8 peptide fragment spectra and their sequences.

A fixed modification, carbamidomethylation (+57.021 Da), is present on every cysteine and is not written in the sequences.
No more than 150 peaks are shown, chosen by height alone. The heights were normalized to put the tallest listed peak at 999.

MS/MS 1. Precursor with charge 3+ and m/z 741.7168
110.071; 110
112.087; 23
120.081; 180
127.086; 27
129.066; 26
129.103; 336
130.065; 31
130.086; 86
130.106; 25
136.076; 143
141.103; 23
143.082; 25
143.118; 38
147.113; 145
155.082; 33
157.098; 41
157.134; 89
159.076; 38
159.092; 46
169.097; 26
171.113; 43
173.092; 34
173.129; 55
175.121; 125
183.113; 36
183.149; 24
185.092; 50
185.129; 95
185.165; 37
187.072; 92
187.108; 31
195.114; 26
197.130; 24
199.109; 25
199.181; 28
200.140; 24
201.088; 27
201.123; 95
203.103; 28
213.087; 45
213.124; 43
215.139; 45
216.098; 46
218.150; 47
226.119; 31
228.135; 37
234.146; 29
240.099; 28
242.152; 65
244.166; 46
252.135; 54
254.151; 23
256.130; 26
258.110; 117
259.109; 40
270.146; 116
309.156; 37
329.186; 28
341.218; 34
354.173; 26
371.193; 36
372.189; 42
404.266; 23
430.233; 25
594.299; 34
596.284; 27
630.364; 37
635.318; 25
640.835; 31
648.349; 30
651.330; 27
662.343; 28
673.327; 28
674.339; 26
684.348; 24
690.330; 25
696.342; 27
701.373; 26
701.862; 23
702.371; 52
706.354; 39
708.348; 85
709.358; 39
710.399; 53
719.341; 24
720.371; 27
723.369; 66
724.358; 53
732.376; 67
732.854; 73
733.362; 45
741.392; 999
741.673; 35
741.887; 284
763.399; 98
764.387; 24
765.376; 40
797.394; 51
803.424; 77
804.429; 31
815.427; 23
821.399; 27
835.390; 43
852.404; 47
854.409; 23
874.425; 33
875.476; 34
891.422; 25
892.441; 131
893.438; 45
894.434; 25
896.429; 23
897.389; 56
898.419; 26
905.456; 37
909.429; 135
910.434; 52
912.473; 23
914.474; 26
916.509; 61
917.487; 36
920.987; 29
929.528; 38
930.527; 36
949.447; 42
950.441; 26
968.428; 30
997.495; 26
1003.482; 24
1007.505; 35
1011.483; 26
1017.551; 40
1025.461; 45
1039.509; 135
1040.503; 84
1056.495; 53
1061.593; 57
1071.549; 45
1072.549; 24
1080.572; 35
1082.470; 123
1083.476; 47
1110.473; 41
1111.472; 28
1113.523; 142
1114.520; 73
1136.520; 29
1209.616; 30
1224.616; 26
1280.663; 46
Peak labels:
112.087  imm R-NH3
120.081  imm F
129.103  y1-H2O+
130.086  y1-NH3+
130.106  y1-H2O+ M+1
147.113  y1+
157.134  a2+
185.129  b2+
242.152  b3+
404.266  y3+
630.364  b6+
662.343  y5+
684.348  y11++
710.399  b7-NH3+
763.399  y6+
797.394  y13++
874.425  y7-H2O+
892.441  y7+
893.438  y7+ M+1
894.434  y7+ M+2
1039.509  y8+
1040.503  y8+ M+1
1071.549  b10+
1072.549  b10+ M+1
Candidate peptides:
1. ALGM(+15.99)KLPETNLFETEETRK	firm
Calculated mass: 2222.1253 Da
Error: +1.5 ppm
Bond coverage: 11 of 18

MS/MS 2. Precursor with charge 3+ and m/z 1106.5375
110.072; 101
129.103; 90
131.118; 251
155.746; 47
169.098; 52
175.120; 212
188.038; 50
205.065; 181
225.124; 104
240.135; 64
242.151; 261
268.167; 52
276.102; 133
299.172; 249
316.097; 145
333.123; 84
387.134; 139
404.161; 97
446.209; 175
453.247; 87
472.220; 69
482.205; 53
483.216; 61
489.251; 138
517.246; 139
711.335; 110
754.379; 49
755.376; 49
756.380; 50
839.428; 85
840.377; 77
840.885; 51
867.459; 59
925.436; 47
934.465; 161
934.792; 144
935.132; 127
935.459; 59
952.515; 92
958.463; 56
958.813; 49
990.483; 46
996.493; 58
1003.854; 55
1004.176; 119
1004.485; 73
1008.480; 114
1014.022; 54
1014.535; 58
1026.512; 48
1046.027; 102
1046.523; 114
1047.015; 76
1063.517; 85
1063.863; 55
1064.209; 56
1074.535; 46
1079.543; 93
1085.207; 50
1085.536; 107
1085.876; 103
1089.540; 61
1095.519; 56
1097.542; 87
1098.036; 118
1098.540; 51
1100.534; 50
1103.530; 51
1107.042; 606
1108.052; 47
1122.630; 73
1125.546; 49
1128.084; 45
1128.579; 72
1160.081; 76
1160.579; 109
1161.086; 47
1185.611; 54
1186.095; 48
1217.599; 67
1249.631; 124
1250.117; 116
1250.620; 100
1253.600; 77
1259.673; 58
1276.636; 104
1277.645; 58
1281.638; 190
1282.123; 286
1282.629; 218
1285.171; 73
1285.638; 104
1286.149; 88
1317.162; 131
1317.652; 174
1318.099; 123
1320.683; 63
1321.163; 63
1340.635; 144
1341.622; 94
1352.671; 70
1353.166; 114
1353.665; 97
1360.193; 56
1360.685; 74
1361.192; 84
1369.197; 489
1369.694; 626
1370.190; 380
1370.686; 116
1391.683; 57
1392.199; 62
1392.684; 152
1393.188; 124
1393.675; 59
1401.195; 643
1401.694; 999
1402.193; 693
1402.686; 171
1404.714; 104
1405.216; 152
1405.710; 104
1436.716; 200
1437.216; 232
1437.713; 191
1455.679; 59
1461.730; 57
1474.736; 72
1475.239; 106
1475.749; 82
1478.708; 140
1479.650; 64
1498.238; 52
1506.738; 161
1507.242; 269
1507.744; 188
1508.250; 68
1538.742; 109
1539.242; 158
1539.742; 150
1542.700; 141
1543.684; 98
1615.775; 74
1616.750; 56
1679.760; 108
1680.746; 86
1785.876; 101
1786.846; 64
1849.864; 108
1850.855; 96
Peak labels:
110.072  imm H
175.120  y1+
225.124  b2-NH3+
240.135  internal APA
242.151  b2+
276.102  internal GM(+15.99)A
299.172  b3+
333.123  internal QGM(+15.99)
404.161  internal QGM(+15.99)A
446.209  b4+
453.247  b5-CH4SO+
489.251  a5+
517.246  b5+
754.379  y5+
756.380  b8+
840.377  y13++
840.885  y13++ M+1
867.459  y6+
925.436  y15++
935.459  b11-CH4SO+
996.493  y7+
1014.022  y17-CH4SO++
1046.027  y17++
1046.523  y17++ M+1
1085.207  prec-CH4SO+++
1085.536  prec-CH4SO+++ M+1
1085.876  prec-CH4SO+++ M+2
1095.519  b12-NH3+
1100.534  prec-H2O+++
1103.530  y18++
1125.546  y8+
1128.084  y19-CH4SO++
1128.579  y19-CH4SO++ M+1
1160.081  y19++
1160.579  y19++ M+1
1161.086  y19++ M+2
1217.599  y20++
1249.631  y22-CH4SO++
1253.600  y9+
1276.636  y10-CH4SO+
1277.645  y10-CH4SO+ M+1
1281.638  y22++
1317.162  y23++
1340.635  y10+
1352.671  y24++
1353.166  y24++ M+1
1353.665  y24++ M+2
1369.197  y25-CH4SO++
1369.694  y25-CH4SO++ M+1
1370.190  y25-CH4SO++ M+2
1370.686  y25-CH4SO++ M+3
1392.684  y25-NH3++
1393.188  y25-NH3++ M+1
1401.195  y25++
1401.694  y25++ M+1
1402.193  y25++ M+2
1402.686  y25++ M+3
1404.714  y26-CH4SO++
1405.216  y26-CH4SO++ M+1
1405.710  y26-CH4SO++ M+2
1436.716  y26++
1437.216  y26++ M+1
1437.713  y26++ M+2
1455.679  y11+
1478.708  y12-CH4SO+
1506.738  y28-CH4SO++
1507.242  y28-CH4SO++ M+1
1507.744  y28-CH4SO++ M+2
1508.250  y28-CH4SO++ M+3
1538.742  y28++
1539.242  y28++ M+1
1539.742  y28++ M+2
1542.700  y12+
1679.760  y13+
1785.876  y15-CH4SO+
1849.864  y15+
1850.855  y15+ M+1
Candidate peptides:
1. LQGM(+15.99)APAAGADLDKIGLHSDSQEELWM(+15.99)FVR	firm
Calculated mass: 3316.5856 Da
Error: +1.5 ppm
Bond coverage: 22 of 29

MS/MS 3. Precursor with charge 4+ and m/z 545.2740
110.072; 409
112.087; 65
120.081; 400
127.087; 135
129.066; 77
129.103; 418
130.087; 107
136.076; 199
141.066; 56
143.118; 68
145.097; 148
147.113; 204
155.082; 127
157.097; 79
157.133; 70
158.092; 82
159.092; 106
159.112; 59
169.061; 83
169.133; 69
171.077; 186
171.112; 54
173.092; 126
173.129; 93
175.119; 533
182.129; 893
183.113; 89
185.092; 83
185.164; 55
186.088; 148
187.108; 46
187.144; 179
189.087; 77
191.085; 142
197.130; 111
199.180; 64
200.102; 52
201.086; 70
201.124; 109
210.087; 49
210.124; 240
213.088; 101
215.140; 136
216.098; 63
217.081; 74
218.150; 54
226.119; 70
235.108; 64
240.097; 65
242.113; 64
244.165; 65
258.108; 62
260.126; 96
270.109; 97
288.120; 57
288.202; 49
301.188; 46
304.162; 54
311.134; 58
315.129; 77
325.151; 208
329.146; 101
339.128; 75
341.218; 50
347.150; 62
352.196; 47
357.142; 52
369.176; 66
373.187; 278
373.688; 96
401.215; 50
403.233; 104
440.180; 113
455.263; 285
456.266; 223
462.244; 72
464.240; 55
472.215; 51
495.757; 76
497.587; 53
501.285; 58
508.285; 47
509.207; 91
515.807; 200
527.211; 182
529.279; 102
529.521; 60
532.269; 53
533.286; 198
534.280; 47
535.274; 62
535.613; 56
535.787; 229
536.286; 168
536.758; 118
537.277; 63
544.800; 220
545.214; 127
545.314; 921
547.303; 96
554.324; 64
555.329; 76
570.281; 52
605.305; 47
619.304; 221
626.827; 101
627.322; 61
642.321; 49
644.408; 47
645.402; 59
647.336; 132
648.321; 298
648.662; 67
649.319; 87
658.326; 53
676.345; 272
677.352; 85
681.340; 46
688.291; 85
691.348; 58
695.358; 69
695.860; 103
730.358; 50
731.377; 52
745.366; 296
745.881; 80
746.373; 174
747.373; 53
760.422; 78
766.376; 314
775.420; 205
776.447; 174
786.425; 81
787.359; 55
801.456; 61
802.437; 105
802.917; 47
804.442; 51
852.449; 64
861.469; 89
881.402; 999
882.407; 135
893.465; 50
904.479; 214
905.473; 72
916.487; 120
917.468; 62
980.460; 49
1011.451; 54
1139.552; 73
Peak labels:
110.072  imm H
112.087  imm R-NH3
155.082  b2-CH4SO+
158.092  y1-NH3+
159.092  imm W
175.119  y1+
191.085  a2+
373.187  y6++
373.688  y6++ M+1
462.244  y3+
497.587  y12+++
529.279  prec-CH4SO++++
533.286  y4+
570.281  y9++
626.827  y10++
695.358  y11++
695.860  y11++ M+1
745.366  y6+
745.881  y12++
746.373  y6+ M+1
747.373  y6+ M+2
916.487  y15++
1139.552  y9+
Candidate peptides:
1. M(+15.99)AQEVLTHLKEHPDAWTR	firm
Calculated mass: 2177.0688 Da
Error: -0.9 ppm
Bond coverage: 9 of 17

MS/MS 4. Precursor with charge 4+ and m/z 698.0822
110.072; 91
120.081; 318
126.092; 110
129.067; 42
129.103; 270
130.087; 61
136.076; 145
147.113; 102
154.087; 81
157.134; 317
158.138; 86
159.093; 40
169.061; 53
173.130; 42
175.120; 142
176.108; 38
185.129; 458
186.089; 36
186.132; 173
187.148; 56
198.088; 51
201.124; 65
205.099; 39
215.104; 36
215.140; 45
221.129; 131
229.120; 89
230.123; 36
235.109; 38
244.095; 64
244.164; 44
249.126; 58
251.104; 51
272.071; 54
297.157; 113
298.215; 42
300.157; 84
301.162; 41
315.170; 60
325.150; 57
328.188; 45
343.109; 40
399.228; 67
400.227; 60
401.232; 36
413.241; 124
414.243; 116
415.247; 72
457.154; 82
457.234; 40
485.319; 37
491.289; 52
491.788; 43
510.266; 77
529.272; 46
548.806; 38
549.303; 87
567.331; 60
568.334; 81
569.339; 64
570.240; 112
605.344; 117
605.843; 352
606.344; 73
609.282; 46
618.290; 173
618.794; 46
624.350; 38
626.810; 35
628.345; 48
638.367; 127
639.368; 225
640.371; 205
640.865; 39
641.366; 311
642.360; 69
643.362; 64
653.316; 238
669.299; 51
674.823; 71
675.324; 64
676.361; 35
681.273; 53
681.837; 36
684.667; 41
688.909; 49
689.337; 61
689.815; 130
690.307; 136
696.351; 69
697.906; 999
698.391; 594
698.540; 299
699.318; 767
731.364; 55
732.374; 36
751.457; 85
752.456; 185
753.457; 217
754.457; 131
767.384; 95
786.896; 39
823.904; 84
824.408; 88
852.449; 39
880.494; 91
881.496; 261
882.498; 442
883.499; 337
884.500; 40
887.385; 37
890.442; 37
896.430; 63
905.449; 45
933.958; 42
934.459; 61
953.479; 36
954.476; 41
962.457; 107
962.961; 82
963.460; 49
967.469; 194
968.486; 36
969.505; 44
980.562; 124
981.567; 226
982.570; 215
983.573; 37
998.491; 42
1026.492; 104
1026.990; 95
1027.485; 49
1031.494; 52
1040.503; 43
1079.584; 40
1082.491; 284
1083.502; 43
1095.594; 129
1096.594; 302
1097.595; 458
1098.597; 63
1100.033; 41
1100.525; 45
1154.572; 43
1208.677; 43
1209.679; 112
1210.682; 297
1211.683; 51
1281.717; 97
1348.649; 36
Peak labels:
110.072  imm H
120.081  imm F
136.076  imm Y
169.061  b2-H2O+
175.120  y1+
244.095  b3+
325.150  b4-H2O+
628.345  y5+
674.823  y12++
675.324  y12++ M+1
684.667  y20+++
731.364  y13++
767.384  y22+++
786.896  y14-NH3++
823.904  y15++
824.408  y15++ M+1
852.449  y7+
896.430  y16-H2O++
905.449  y16++
933.958  y17++
934.459  y17++ M+1
953.479  y8+
954.476  y8+ M+1
962.457  y18++
962.961  y18++ M+1
963.460  y18++ M+2
1026.492  y20++
1026.990  y20++ M+1
1027.485  y20++ M+2
1040.503  y9+
1100.033  y21++
1154.572  y10+
1348.649  y12+
Candidate peptides:
1. EGGVFTFGAGGYGQLGHNSTSHEINPR	firm
Calculated mass: 2788.2954 Da
Error: +1.6 ppm
Bond coverage: 16 of 26

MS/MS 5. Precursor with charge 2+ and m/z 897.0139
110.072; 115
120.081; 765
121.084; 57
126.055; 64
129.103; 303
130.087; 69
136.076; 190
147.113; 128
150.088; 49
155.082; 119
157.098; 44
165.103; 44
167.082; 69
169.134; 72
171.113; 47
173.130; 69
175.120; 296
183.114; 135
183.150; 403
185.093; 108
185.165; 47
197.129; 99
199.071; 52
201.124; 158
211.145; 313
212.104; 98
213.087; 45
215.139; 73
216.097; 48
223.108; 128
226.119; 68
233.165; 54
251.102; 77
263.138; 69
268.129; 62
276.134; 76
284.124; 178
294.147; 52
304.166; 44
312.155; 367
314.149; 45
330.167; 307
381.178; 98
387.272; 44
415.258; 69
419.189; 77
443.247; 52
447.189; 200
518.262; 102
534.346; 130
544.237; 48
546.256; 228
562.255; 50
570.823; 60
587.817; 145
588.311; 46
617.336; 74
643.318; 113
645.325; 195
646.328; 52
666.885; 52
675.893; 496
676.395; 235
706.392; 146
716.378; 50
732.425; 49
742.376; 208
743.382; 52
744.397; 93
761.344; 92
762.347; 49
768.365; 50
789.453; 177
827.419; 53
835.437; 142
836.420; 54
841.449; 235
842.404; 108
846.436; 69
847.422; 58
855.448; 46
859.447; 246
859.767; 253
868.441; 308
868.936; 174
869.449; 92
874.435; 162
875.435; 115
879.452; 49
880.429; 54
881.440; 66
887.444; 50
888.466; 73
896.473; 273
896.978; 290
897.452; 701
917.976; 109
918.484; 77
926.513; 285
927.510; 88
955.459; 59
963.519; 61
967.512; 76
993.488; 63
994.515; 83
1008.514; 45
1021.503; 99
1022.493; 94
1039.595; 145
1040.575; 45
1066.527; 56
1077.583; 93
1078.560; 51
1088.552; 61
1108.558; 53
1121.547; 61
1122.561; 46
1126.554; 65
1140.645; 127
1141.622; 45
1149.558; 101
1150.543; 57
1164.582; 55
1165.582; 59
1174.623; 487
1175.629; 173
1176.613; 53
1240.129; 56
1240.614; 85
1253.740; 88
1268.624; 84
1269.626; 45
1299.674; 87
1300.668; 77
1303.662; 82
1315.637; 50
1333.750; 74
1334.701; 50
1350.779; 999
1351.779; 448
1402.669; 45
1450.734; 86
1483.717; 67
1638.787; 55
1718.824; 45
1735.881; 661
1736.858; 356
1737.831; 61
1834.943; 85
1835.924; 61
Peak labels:
110.072  imm H
173.130  a2+
175.120  y1+
183.114  b2-H2O+
201.124  b2+
312.155  b3-H2O+
330.167  b3+
387.272  y3+
415.258  a4+
443.247  b4+
570.823  y10++
666.885  y12-H2O++
675.893  y12++
676.395  y12++ M+1
789.453  y7+
926.513  y8+
927.510  y8+ M+1
1039.595  y9+
1140.645  y10+
1333.750  y12-NH3+
1350.779  y12+
1351.779  y12+ M+1
Candidate peptides:
1. LSEIPLTLHSVSELVR	firm
Calculated mass: 1792.0094 Da
Error: +2.1 ppm
Bond coverage: 9 of 15

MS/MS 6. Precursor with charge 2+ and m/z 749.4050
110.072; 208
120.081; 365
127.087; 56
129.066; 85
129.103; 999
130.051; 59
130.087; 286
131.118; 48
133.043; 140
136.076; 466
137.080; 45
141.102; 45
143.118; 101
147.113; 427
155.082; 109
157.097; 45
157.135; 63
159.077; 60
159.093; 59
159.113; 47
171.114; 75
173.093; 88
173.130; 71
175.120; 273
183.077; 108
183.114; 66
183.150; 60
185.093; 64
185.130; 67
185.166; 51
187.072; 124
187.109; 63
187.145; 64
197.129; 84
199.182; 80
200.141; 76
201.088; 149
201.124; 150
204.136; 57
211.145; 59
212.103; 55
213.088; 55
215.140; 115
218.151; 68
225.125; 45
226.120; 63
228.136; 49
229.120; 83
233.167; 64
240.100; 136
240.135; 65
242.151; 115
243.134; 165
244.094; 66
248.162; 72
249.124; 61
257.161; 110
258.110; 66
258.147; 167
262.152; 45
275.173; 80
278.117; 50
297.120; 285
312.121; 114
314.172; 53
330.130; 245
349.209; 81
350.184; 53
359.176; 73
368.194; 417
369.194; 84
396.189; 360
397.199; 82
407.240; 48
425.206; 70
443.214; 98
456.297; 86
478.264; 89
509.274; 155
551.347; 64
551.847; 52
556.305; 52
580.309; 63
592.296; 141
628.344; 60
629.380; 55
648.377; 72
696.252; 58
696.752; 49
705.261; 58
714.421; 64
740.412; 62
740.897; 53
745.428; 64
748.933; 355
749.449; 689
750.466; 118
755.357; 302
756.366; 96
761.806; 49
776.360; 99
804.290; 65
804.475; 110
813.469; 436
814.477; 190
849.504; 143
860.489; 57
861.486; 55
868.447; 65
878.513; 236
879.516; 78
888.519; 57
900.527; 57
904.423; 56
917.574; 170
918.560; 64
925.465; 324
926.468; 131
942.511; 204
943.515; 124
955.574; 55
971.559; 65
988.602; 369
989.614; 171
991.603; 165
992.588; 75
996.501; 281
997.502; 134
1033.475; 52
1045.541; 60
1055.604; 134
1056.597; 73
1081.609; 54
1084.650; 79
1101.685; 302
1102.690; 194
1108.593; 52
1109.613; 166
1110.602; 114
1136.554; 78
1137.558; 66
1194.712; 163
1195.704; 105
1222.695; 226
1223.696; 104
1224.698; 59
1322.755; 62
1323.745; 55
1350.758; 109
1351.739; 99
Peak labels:
173.093  a2+
175.120  y1+
183.077  b2-H2O+
201.088  b2+
312.121  b3-H2O+
330.130  b3+
407.240  y7++
425.206  b4-H2O+
443.214  b4+
456.297  y4+
556.305  b5+
740.897  prec-NH3++
813.469  y7+
814.477  y7+ M+1
878.513  y8-CH4SO+
879.516  y8-CH4SO+ M+1
942.511  y8+
943.515  y8+ M+1
991.603  y9-CH4SO+
1055.604  y9+
1350.758  y12-H2O+
1351.739  y12-NH3+
Candidate peptides:
1. EAELLEPLM(+15.99)PAIR	firm
Calculated mass: 1496.7909 Da
Error: +3.1 ppm
Bond coverage: 7 of 12

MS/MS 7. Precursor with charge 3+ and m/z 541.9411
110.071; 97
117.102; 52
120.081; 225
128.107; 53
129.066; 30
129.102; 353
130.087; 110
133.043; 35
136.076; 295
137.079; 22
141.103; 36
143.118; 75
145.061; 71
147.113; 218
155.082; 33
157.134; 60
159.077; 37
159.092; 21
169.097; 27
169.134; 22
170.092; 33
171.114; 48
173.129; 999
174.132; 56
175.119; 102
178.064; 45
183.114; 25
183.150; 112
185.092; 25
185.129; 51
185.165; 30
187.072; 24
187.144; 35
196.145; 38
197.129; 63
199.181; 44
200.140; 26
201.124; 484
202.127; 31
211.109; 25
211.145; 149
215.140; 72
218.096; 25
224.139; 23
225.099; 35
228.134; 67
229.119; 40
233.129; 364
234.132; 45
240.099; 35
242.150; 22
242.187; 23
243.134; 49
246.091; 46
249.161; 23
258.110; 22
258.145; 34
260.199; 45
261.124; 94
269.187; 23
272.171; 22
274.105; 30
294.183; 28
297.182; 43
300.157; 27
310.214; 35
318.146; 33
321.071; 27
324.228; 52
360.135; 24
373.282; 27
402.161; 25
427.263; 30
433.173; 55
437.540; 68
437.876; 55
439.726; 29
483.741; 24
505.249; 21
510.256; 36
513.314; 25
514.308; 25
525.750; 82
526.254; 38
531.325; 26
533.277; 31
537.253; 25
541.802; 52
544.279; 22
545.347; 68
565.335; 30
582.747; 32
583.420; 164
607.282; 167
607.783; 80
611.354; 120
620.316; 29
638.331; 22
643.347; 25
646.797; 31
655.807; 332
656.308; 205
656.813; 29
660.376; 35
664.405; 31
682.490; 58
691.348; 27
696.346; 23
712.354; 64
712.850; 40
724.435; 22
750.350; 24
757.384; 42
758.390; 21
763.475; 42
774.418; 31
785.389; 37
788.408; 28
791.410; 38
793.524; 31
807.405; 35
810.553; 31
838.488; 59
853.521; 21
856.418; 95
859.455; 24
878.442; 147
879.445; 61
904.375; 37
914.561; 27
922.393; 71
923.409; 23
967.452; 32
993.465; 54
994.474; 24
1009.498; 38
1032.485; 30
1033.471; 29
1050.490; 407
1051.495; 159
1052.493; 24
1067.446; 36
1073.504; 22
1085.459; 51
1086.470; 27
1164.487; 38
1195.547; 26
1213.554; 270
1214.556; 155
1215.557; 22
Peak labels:
129.102  y1-H2O+
130.087  y1-NH3+
136.076  imm Y
137.079  imm Y M+1
147.113  y1+
173.129  a2+
174.132  a2+ M+1
183.114  b2-H2O+
183.150  internal LP-CO
201.124  b2+
202.127  b2+ M+1
211.145  internal LP
215.140  internal IE-CO
233.129  internal PY-CO
234.132  internal PY-CO M+1
243.134  internal IE
258.145  y2-H2O+
261.124  internal PY
318.146  internal PYG
324.228  internal ILP
433.173  internal PYGD
437.540  y11+++
437.876  y11+++ M+1
439.726  y7++
525.750  y9++
526.254  y9++ M+1
545.347  y4+
607.282  y10++
607.783  y10++ M+1
643.347  y5-NH3+
646.797  y11-H2O++
655.807  y11++
656.308  y11++ M+1
656.813  y11++ M+2
712.354  y12++
712.850  y12++ M+1
791.410  y6+
878.442  y7+
879.445  y7+ M+1
993.465  y8+
994.474  y8+ M+1
1032.485  y9-H2O+
1033.471  y9-NH3+
1050.490  y9+
1051.495  y9+ M+1
1052.493  y9+ M+2
1195.547  y10-H2O+
1213.554  y10+
1214.556  y10+ M+1
1215.557  y10+ M+2
Candidate peptides:
1. SILPYGDSMDRIEK	firm
Calculated mass: 1622.7974 Da
Error: +2.5 ppm
Bond coverage: 9 of 13

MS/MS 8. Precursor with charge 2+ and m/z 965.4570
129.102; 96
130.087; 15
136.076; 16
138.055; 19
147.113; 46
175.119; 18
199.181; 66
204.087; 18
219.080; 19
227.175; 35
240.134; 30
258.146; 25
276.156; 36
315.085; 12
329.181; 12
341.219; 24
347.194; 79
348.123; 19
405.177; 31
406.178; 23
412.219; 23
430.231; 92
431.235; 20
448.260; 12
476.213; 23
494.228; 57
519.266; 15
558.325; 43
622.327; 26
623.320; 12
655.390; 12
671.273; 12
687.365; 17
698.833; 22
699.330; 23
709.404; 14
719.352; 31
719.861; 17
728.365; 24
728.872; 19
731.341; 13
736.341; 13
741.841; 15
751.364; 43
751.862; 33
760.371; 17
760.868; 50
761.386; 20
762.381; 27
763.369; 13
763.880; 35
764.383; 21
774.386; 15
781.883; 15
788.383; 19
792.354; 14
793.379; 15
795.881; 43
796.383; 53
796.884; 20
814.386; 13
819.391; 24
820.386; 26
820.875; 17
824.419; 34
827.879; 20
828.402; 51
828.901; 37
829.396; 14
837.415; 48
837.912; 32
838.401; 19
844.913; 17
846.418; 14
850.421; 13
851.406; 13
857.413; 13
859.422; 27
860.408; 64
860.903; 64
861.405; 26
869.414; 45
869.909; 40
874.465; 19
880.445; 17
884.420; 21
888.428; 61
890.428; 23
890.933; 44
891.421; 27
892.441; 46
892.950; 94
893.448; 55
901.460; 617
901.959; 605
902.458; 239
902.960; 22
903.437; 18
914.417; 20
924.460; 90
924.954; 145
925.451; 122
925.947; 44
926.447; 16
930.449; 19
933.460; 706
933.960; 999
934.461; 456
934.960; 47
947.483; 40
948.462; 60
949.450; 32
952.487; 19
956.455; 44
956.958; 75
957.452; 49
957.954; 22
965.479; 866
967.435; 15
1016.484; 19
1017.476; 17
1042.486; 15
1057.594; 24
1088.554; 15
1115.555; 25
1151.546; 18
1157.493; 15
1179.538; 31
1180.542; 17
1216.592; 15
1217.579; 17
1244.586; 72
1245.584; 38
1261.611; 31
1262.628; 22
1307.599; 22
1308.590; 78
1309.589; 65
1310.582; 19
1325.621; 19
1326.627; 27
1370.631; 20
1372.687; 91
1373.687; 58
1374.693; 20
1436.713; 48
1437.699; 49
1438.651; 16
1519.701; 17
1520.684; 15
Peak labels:
129.102  y1-H2O+
130.087  y1-NH3+
136.076  imm Y
147.113  y1+
199.181  a2+
227.175  b2+
258.146  y2-H2O+
276.156  y2+
329.181  y3-H2O+
341.219  b3+
347.194  y3+
430.231  y4-CH4SO+
431.235  y4-CH4SO+ M+1
476.213  y4-H2O+
494.228  y4+
558.325  y5-CH4SO+
622.327  y5+
687.365  y6-CH4SO+
709.404  b6-CH4SO+
751.364  y6+
792.354  b12++
827.879  b13++
888.428  b7+
914.417  y7+
933.460  prec-CH4SO++
933.960  prec-CH4SO++ M+1
934.461  prec-CH4SO++ M+2
934.960  prec-CH4SO++ M+3
952.487  b8-CH4SO+
956.455  prec-H2O++
956.958  prec-NH3++
957.452  prec-NH3++ M+1
957.954  prec-NH3++ M+2
1016.484  b8+
1042.486  y8+
1115.555  b9-CH4SO+
1151.546  a9+
1157.493  y9+
1179.538  b9+
1180.542  b9+ M+1
1244.586  b10-CH4SO+
1245.584  b10-CH4SO+ M+1
1308.590  b10+
1309.589  b10+ M+1
1310.582  b10+ M+2
1372.687  b11-CH4SO+
1373.687  b11-CH4SO+ M+1
1374.693  b11-CH4SO+ M+2
1436.713  b11+
Candidate peptides:
1. ILNEM(+15.99)RDQYEKM(+15.99)AEK	firm
Calculated mass: 1928.8972 Da
Error: +1.2 ppm
Bond coverage: 11 of 14

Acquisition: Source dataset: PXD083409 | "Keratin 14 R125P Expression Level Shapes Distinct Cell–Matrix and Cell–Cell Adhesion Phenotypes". Material from Homo sapiens was analysed. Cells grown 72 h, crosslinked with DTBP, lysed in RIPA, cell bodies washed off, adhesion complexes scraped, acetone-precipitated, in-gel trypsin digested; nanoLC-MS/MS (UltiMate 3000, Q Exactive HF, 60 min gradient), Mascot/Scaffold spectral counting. Recorded for this sample: material: integrin adhesion complexes from keratinocytes; time: 72 h culture; extract: DTBP-crosslinked integrin adhesion complex isolation, in-gel trypsin digestion. Digestion of the proteins employed trypsin. The spectra were recorded on Q Exactive HF.